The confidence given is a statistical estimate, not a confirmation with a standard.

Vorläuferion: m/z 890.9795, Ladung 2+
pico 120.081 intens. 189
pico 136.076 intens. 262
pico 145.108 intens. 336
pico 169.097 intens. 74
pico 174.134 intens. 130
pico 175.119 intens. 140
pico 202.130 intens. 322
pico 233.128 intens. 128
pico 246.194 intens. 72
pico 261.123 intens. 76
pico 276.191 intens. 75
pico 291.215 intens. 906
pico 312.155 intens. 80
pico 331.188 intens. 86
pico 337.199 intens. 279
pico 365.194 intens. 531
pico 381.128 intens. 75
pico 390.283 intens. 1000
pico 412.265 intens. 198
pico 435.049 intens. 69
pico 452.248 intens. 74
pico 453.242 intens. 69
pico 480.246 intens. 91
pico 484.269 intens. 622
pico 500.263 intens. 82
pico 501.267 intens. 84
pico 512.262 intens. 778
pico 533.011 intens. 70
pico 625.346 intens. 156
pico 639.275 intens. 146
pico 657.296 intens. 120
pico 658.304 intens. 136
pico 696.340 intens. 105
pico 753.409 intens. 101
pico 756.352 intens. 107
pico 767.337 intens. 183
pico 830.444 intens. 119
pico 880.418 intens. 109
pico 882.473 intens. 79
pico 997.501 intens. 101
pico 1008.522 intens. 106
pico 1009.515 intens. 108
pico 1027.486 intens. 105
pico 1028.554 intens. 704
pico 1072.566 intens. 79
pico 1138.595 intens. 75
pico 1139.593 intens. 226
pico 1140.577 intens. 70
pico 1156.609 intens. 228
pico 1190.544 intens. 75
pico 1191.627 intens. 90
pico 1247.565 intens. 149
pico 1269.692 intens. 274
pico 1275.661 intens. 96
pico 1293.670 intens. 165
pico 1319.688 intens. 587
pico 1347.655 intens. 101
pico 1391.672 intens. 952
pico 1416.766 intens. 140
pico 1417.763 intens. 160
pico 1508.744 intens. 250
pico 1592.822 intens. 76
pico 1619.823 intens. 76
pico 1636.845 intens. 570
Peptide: [iTRAQ4plex]-GYFIQPTVFGDVK[iTRAQ4plex], carrying a sodium ion in place of a proton (+21.982 Da) at an undetermined site (0.90)
Species: Mus musculus
Measured neutral mass: 1779.944 Da
Peak assignments: immonium F (120.081), immonium Y (136.076), intact tag (145.108), a1 (174.134), b1 (202.130), y1 (291.215), a2 (337.199), b2 (365.194), y2 (390.283), a3 (484.269), b3 (512.262), b4 (625.346), internal-PTVFGD[Cation:Na] (639.275), b5 (753.409), y6 (830.444), y8 (1028.554), y9-18 (1138.595), y9 (1156.609), y10 (1269.692), b11 (1391.672), y11 (1416.766), y11 13C (1417.763)

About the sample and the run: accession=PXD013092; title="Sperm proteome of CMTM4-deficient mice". This one is from Mus musculus. Experimental condition: material: sperm; itraq mix: Cmtm4 knockout and wild type. The digesting enzyme was trypsin. Instrument for these spectra: Q Exactive.